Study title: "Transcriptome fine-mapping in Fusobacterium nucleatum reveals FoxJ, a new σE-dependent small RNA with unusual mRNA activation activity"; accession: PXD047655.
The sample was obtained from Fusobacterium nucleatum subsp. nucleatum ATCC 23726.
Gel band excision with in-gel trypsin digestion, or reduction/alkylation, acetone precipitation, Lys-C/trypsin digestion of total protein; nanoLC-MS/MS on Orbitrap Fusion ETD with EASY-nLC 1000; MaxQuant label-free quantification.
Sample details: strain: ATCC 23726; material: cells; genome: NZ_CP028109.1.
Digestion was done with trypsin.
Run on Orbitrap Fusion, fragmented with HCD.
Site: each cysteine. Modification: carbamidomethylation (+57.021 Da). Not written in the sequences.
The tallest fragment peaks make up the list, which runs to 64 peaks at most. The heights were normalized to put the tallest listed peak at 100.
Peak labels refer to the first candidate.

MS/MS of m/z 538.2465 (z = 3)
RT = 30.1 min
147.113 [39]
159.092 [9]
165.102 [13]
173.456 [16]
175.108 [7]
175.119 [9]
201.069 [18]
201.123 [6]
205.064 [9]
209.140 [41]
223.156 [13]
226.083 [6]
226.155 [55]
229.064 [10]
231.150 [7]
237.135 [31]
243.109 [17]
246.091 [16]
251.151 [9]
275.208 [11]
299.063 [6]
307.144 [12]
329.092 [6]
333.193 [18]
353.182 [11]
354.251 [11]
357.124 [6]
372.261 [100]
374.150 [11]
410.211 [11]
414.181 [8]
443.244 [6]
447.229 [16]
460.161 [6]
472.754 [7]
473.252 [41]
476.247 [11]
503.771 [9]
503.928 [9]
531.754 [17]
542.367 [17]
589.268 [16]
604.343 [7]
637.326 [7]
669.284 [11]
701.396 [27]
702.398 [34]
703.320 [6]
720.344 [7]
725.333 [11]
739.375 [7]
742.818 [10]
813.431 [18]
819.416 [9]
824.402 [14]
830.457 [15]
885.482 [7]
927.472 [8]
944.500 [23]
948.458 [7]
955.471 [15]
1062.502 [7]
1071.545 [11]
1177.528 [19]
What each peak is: y1 (147.113) | y2 (307.144) | y5 (720.344) | y6 (819.416) | y6 2+ (410.211) | y7 (948.458) | y8 (1062.502) | y8 2+ (531.754) | y9 (1177.528) | y9 2+ (589.268) | y10 2+ (669.284) | y11 2+ (742.818) | y5-NH3 (703.320)
Peptide call: KFCDNEVREQCK
Assignment confidence: 0.99
Chemical formula: C65H105N21O23S2 | Intensity explained: 18% | Bonds covered: 9 of 11 | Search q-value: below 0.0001 | Precursor neutral mass: 1611.718 Da | Order taken from the database: R8-Q10